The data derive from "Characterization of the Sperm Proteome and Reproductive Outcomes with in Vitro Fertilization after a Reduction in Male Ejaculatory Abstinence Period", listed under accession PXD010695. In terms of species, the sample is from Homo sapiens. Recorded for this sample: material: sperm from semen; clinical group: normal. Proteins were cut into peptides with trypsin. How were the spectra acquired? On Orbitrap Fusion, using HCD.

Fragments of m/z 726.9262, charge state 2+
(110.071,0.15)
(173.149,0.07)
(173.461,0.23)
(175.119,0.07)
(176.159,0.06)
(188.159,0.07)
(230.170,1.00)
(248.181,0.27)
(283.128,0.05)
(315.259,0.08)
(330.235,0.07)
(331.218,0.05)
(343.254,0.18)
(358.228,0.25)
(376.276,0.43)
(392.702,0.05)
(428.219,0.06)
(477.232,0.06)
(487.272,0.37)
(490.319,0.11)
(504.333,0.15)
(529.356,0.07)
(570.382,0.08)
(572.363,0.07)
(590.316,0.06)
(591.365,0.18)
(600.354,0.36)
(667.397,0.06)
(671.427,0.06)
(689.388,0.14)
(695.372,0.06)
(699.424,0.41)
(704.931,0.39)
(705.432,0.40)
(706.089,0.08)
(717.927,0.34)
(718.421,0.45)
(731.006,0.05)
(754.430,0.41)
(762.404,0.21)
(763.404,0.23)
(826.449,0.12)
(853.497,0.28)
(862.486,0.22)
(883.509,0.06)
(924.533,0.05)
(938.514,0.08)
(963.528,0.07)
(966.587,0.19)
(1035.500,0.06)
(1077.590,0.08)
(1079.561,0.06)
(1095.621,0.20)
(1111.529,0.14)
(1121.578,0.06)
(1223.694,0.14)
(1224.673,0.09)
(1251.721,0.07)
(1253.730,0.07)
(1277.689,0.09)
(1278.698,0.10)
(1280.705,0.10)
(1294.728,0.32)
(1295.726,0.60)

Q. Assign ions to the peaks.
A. 230.170: whole tag | 330.235: a1 | 358.228: b1 | 376.276: y1 | 487.272: b2 | 490.319: y2 | 572.363: a3 | 591.365: y3 | 600.354: b3 | 671.427: a4 | 699.424: b4 | 717.927: parent-H2O 2+ | 754.430: y4 | 853.497: y5 | 862.486: b5 | 963.528: b6 | 966.587: y6 | 1095.621: y7

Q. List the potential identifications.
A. {"(+229.16)-QELVYTNK(+229.16)": "firm, 99%"}

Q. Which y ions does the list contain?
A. y1, y2, y3, y4, y5, y6 and y7.